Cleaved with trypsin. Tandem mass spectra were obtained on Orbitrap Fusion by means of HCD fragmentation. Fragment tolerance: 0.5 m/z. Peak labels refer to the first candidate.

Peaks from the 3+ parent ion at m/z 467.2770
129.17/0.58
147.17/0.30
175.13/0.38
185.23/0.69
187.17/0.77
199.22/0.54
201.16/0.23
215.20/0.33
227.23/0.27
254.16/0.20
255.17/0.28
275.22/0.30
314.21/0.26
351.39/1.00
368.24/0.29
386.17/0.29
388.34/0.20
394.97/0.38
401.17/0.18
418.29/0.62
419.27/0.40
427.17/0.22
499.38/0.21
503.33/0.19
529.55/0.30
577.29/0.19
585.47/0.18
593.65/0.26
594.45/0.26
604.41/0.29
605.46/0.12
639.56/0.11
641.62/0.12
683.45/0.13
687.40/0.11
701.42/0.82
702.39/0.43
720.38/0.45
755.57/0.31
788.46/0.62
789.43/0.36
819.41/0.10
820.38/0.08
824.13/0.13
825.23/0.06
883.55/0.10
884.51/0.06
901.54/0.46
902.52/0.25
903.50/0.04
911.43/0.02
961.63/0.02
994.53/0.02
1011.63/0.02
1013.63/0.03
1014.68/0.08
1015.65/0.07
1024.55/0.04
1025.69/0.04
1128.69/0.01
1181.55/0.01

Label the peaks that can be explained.
147.17 = y1 +K, 275.22 = y2 +K, 388.34 = y3 +I, 503.33 = y4 +D, 604.41 = y5 +T, 701.42 = y6 +P, 351.39 = y6 2+, 788.46 = y7 +S, 394.97 = y7 2+, 901.54 = y8 +L, 1014.68 = y9 +I, 386.17 = b4, 499.38 = b5 +I, 129.17 = y1-H2O, 683.45 = y6-H2O, 883.55 = y8-H2O, 255.17 = b3-H2O, 368.24 = b4-H2O, 594.45 = b6-H2O, 994.53 = b10-H2O, 605.46 = y5 13C, 702.39 = y6 13C, 789.43 = y7 13C, 902.52 = y8 13C

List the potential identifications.
1. NGTLILSPTDIKK | firm, 99%

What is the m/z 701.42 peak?
You are looking at y6 at m/z 701.42, which corresponds to the last 6 residues (PTDIKK), charge 1+.